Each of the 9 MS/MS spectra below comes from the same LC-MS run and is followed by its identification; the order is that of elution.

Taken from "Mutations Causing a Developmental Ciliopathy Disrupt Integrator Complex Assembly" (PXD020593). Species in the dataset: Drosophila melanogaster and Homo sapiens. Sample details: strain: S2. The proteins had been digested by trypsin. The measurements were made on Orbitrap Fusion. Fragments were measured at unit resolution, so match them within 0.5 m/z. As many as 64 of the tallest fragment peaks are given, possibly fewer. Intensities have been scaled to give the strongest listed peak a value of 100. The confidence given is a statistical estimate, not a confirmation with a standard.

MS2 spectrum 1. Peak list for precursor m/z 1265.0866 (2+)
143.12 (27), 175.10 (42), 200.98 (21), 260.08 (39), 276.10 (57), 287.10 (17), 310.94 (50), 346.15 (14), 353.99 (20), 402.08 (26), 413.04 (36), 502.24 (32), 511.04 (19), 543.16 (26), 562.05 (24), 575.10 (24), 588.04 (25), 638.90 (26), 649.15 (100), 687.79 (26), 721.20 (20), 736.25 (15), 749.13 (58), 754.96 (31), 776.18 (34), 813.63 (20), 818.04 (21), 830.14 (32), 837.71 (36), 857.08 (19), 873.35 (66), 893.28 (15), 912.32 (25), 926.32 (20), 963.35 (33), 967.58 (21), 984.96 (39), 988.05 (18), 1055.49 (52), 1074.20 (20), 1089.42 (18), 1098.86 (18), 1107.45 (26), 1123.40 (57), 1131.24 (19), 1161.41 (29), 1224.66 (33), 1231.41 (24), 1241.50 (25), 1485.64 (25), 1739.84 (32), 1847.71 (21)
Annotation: 175.10 (y1); 276.10 (y2); 562.05 (y5); 649.15 (y6); 736.25 (y7); 813.63 (y16²⁺); 1123.40 (y11); 1131.24 (b11); 1224.66 (y12); 1739.84 (y17)
Best candidate: LQSSESASNINSSTATNTSSANTTR [fairly confident, 90%]

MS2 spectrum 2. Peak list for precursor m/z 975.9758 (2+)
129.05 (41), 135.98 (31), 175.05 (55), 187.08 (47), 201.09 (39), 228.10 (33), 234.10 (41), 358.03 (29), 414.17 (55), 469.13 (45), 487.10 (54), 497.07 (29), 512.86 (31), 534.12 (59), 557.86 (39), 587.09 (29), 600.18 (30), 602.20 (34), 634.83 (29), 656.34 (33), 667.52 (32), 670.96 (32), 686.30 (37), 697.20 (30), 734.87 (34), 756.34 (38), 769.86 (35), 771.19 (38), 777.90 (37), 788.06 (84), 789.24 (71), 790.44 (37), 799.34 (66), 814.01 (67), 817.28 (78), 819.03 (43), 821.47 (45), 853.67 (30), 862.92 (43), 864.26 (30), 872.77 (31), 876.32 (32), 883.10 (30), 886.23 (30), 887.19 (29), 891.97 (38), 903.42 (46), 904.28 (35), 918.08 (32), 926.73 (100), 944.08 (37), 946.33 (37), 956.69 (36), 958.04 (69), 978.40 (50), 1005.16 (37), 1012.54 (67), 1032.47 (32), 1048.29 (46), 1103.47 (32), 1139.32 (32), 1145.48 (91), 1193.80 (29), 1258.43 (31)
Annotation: 129.05 (y1-H2O); 187.08 (b2); 234.10 (y2); 487.10 (b5-H2O); 534.12 (y5); 587.09 (y6-H2O); 883.10 (y17²⁺); 886.23 (y9-NH3); 903.42 (y9); 1032.47 (y10); 1048.29 (b10); 1145.48 (y11); 1258.43 (y12)
Best candidate: SVSC(+57.02)ASTILENPSAQATSK [fairly confident, 90%]

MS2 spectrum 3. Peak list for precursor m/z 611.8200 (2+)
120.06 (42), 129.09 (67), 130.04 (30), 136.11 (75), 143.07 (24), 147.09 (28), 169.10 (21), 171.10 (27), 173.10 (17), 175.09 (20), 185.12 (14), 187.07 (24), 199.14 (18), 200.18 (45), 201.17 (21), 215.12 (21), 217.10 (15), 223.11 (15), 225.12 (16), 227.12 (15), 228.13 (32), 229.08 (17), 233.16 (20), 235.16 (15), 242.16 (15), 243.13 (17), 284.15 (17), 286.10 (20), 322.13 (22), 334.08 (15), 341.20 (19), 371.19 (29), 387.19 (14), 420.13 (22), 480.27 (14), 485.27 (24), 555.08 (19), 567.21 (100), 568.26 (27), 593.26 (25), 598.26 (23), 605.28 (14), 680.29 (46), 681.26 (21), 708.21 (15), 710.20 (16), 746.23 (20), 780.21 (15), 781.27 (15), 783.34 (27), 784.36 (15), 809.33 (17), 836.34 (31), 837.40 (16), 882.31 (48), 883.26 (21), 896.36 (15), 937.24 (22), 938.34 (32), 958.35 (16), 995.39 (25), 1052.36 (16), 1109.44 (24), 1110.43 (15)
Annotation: 120.06 (immonium F); 129.09 (y1-H2O); 143.07 (a2); 147.09 (y1); 171.10 (b2); 286.10 (b3); 387.19 (b4); 420.13 (y4); 567.21 (y5); 568.26 (y5 M+1); 680.29 (y6); 681.26 (y6 M+1); 836.34 (y8); 837.40 (y8 M+1); 1052.36 (y10); 1109.44 (y11); 1110.43 (y11 M+1)
Best candidate: LGDTGVIFGSEK [confident, 99%]

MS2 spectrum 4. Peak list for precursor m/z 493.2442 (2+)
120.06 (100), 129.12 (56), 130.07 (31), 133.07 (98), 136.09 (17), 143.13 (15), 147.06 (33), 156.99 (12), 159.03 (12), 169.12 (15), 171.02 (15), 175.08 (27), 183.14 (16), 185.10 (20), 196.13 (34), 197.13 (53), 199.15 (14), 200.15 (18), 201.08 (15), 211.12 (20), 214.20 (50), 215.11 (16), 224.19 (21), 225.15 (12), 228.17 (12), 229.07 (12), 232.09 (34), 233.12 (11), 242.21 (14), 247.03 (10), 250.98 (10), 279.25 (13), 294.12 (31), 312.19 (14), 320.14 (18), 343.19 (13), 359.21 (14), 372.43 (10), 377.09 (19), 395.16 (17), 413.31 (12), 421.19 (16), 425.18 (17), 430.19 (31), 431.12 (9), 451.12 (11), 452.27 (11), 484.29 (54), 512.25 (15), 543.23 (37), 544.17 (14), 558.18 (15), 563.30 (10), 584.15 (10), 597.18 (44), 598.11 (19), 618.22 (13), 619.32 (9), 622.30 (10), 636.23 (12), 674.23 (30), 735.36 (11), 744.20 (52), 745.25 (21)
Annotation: 120.06 (immonium F); 129.12 (y1-H2O); 147.06 (y1); 214.20 (a2); 224.19 (b2-H2O); 242.21 (b2); 294.12 (y2); 425.18 (y3); 484.29 (prec-H2O²⁺); 543.23 (b5-H2O); 597.18 (y5); 598.11 (y5 M+1); 674.23 (b6-H2O); 744.20 (y6); 745.25 (y6 M+1)
Best candidate: QIFGDMFK [confident, 99%]

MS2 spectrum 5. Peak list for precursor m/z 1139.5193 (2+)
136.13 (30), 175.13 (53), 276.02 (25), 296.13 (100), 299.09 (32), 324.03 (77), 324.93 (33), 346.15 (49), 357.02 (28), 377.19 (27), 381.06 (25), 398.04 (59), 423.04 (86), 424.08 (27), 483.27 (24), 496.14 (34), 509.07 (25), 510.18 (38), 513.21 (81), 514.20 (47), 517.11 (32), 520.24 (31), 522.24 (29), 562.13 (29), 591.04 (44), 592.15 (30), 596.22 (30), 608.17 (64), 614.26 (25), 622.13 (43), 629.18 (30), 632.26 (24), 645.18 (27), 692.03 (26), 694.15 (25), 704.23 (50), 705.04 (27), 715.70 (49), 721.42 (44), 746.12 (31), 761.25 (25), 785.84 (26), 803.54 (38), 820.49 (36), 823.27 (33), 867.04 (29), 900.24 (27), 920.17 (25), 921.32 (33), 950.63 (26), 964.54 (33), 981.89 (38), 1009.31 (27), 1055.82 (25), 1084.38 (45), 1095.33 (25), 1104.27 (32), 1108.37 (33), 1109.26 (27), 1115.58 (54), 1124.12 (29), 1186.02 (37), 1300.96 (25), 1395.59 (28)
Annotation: 136.13 (immonium Y); 175.13 (y1); 296.13 (a2); 324.03 (b2); 423.04 (b3); 424.08 (b3 M+1); 509.07 (a4); 513.21 (y4); 608.17 (b5); 704.23 (b6-NH3); 705.04 (b6-NH3 M+1); 721.42 (b6); 761.25 (y6); 820.49 (b7); 921.32 (y7 or b8); 1084.38 (y8)
Best candidate: C(+57.02)YVNALVTGTDYC(+57.02)TM(+15.99)PLQR [confident, 99%]

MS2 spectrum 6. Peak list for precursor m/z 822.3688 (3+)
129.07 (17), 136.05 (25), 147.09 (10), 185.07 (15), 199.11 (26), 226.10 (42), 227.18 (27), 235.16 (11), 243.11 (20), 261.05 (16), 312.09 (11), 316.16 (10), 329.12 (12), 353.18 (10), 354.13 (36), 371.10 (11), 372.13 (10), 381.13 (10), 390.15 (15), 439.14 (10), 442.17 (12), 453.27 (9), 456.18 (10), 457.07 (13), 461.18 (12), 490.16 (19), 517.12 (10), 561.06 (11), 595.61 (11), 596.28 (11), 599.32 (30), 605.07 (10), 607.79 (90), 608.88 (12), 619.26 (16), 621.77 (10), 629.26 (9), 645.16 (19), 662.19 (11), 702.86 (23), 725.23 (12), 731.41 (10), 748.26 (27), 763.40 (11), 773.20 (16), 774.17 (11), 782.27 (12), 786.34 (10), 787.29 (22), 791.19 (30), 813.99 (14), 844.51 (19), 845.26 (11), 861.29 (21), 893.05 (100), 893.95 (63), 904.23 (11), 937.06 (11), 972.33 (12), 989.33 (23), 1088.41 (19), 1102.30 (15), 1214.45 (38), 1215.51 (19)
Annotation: 147.09 (y1); 261.05 (y2); 371.10 (y3-H2O); 456.18 (b4-H2O); 457.07 (b4-NH3); 490.16 (y4); 605.07 (b5); 607.79 (y10²⁺); 619.26 (y5); 645.16 (b6-NH3); 662.19 (b6); 748.26 (y6); 773.20 (b7-H2O); 791.19 (b7); 861.29 (y7); 904.23 (b8); 989.33 (y8); 1102.30 (b10-H2O); 1214.45 (y10); 1215.51 (y10 M+1)
Best candidate: QTEDMGELESMPQQLEETQNK [confident, 99%]

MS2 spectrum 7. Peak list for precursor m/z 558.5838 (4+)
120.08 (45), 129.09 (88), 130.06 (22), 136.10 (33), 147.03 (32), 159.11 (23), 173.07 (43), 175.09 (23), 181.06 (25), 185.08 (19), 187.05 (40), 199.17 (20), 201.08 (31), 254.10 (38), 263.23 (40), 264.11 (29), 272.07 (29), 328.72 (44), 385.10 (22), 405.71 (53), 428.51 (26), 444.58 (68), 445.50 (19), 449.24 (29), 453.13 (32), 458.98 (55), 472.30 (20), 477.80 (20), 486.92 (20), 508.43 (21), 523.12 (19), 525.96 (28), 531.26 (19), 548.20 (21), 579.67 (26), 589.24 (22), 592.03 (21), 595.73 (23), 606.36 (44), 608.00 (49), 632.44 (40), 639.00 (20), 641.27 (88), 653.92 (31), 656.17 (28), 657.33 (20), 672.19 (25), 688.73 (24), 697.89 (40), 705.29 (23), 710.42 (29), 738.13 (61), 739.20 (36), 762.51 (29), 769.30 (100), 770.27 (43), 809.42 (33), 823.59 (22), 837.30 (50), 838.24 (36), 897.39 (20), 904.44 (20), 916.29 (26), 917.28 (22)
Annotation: 120.08 (immonium F); 136.10 (immonium Y); 175.09 (y1); 254.10 (y2-H2O); 272.07 (y2); 385.10 (y7²⁺); 449.24 (y8²⁺); 641.27 (y12²⁺); 672.19 (y6); 697.89 (y13²⁺); 738.13 (b6); 739.20 (b6 M+1); 769.30 (y7); 770.27 (y7 M+1); 837.30 (b7); 897.39 (y8)
Best candidate: KLAFYDVLGTLIKPSTLVPR [fairly confident, 90%]

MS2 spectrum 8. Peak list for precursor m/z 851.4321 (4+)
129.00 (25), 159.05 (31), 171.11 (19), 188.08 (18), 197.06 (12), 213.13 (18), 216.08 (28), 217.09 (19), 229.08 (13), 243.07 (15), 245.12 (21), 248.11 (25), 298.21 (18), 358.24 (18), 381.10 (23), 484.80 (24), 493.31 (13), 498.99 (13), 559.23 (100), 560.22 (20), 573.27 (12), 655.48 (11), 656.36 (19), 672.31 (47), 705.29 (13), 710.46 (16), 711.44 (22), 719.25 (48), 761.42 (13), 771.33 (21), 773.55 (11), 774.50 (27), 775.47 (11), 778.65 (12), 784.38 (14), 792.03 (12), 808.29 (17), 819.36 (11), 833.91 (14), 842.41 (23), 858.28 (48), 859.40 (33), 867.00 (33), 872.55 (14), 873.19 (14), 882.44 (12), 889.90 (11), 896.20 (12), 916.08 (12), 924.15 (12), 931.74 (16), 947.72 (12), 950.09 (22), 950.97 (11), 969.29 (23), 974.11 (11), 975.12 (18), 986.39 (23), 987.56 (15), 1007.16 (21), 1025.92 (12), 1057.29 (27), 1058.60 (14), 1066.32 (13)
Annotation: 129.00 (y1-H2O); 159.05 (immonium W); 188.08 (a2); 216.08 (b2); 248.11 (y2); 559.23 (y5); 560.22 (y5 M+1); 573.27 (b5); 672.31 (y6); 719.25 (b6-NH3); 858.28 (y7); 859.40 (y7 M+1); 872.55 (b15-H2O²⁺); 986.39 (y8); 987.56 (y8 M+1); 1066.32 (b18²⁺)
Best candidate: NTPFLYDLVM(+15.99)THALEWPSLTAQWLPDVTK [fairly confident, 90%]

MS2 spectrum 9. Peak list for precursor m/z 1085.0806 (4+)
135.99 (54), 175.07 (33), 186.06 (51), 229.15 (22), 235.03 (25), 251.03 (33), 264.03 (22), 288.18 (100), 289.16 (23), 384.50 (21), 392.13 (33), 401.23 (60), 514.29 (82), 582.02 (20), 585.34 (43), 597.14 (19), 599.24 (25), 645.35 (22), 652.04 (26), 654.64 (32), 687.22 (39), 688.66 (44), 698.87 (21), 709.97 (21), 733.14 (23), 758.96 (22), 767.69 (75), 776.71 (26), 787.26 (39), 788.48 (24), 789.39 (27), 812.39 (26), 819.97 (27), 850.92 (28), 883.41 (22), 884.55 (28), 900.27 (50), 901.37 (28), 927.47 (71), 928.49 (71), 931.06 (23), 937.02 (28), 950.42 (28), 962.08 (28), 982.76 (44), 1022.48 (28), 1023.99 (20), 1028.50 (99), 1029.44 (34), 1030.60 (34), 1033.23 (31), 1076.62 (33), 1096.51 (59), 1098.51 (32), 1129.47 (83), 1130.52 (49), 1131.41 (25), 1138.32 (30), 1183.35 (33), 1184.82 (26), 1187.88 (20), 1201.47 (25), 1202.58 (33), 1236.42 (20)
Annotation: 135.99 (immonium Y); 175.07 (y1); 186.06 (a2); 288.18 (y2); 401.23 (y3); 514.29 (y4); 585.34 (y5); 787.26 (b7); 812.39 (y7 or b15²⁺); 883.41 (b8-NH3 or b24³⁺); 927.47 (y8); 1028.50 (y9); 1029.44 (y9 M+1); 1096.51 (b10); 1129.47 (y10)
Best candidate: NVPILHLIPVPFPSVWHTPDDNASVIDYATTDNLALIIR [fairly confident, 90%]